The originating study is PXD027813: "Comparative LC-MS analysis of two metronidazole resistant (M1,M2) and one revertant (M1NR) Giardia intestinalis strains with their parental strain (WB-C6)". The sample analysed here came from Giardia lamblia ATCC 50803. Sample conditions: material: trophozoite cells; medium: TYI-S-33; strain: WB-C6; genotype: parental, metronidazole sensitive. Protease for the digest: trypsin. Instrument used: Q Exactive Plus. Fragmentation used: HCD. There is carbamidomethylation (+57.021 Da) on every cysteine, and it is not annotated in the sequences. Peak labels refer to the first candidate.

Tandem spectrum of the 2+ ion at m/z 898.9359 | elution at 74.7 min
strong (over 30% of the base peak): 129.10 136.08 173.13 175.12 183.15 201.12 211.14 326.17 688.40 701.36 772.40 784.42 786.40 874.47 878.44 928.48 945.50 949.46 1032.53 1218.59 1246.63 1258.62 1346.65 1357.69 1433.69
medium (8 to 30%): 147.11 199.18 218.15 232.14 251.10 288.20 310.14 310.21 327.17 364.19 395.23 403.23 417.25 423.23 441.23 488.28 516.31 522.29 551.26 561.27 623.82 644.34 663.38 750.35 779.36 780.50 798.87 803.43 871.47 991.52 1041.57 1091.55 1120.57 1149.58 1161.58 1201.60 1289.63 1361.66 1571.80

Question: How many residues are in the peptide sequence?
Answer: Number of residues: 18.

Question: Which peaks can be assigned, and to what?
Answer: 175.12 [y1 +R], 288.20 [y2 +L], 417.25 [y3 +E], 488.28 [y4 +A], 688.40 [y6 +TV], 803.43 [y7 +D], 874.47 [y8 +A], 945.50 [y9 +A], 1032.53 [y10 +S], 1161.58 [y11 +E], 1218.59 [y12 +G], 1289.63 [y13 +A], 1346.65 [y14 +G], 1433.69 [y15 +S], 798.87 [y16 2+ +Y], 201.12 [b2 +SL], 364.19 [b3 +Y], 786.40 [y7-NH3], 561.27 [b6-H2O], 173.13 [a2], 251.10 [int YS], 136.08 [imm. Y]

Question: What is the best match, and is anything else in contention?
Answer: SLYSGAGESAADTVAELR
Assignment confidence: near certain

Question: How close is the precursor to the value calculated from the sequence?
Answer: The error is -0.9 ppm, given a calculated m/z of 898.9367.

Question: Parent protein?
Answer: Ankyrin repeat protein 1 (GL50803_0024194, A8BQR2, Giardia intestinalis), residues 368 to 385.

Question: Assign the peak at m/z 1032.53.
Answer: m/z 1032.53 is assigned as y10, that is, the last 10 residues (SAADTVAELR), charge 1+.

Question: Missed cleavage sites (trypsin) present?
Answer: None present.